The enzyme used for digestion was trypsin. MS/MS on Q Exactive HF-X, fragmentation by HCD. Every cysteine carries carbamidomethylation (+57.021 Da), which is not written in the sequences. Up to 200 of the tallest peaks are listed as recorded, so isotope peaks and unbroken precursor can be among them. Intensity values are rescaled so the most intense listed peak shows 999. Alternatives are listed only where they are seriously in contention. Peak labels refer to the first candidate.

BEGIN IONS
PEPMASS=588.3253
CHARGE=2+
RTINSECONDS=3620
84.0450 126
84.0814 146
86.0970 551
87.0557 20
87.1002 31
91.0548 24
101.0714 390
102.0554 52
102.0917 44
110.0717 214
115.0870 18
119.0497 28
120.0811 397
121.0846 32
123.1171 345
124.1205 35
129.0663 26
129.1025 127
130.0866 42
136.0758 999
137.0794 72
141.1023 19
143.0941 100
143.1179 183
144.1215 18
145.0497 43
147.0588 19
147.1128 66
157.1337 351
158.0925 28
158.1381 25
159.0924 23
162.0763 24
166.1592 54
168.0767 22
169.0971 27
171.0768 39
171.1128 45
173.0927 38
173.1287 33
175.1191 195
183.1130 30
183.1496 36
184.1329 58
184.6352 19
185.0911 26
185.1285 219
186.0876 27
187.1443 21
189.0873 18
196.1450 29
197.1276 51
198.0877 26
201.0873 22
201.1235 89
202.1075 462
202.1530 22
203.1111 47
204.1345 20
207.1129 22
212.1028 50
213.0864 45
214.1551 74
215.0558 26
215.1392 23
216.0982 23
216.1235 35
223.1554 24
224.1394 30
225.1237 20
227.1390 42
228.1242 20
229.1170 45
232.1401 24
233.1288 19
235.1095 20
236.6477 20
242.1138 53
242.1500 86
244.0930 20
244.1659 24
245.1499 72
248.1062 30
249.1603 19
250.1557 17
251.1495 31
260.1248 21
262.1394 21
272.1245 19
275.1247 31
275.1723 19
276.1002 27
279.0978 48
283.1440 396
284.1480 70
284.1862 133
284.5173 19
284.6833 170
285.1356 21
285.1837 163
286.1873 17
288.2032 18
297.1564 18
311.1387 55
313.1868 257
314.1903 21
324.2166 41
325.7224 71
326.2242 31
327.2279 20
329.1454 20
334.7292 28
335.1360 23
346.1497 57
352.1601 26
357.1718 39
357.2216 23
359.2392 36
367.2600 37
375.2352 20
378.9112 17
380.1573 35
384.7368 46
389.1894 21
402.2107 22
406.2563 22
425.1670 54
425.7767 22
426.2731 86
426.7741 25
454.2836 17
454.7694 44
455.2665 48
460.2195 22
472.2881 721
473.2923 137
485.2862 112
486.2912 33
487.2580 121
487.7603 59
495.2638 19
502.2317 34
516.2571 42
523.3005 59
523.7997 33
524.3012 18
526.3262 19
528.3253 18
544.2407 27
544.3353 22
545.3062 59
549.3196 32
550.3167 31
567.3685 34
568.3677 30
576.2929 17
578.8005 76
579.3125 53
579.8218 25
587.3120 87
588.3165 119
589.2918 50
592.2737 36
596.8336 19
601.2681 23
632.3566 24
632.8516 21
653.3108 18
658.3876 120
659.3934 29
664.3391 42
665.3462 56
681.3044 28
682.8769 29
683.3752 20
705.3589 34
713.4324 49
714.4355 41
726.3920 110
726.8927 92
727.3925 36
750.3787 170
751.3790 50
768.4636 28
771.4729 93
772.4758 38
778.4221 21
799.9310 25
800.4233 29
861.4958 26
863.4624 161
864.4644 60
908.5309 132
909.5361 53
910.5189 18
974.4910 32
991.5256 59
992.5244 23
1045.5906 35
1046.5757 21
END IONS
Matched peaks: 84.0450 (imm Q-NH3), 86.0970 (imm L/I), 87.1002 (imm L/I isotope), 101.0714 (imm Q), 136.0758 (imm Y), 137.0794 (imm Y isotope), 157.1337 (a2), 158.0925 (y1-NH3), 158.1381 (a2 isotope), 175.1191 (y1), 185.1285 (b2), 288.2032 (y2), 313.1868 (b3), 314.1903 (b3 isotope), 357.2216 (y3-H2O), 375.2352 (y3), 426.2731 (b4), 455.2665 (y4-NH3), 472.2881 (y4), 473.2923 (y4 isotope), 487.2580 (y8-H2O++), 487.7603 (y8-H2O++ isotope), 750.3787 (y6), 751.3790 (y6 isotope), 863.4624 (y7), 864.4644 (y7 isotope), 974.4910 (y8-NH3), 991.5256 (y8), 992.5244 (y8 isotope)
Matches:
* ALQLYDPSLR - 0.99
Modified residues: none; Formula: C53H86N14O16; Error: +1.2 ppm; Backbone bonds with an ion: 7 of 9; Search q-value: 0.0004; Precursor neutral mass: 1174.636 Da; Stretches of unproven order: A1-L2, Y5-D6
Likely co-fragmented peptide: YFSTAFHHILGEAIR (3+), giving 311.1387 (b2), 359.2392 (y3), 545.3062 (y5), 658.3876 (y6), 771.4729 (y7), 908.5309 (y8), 1045.5906 (y9)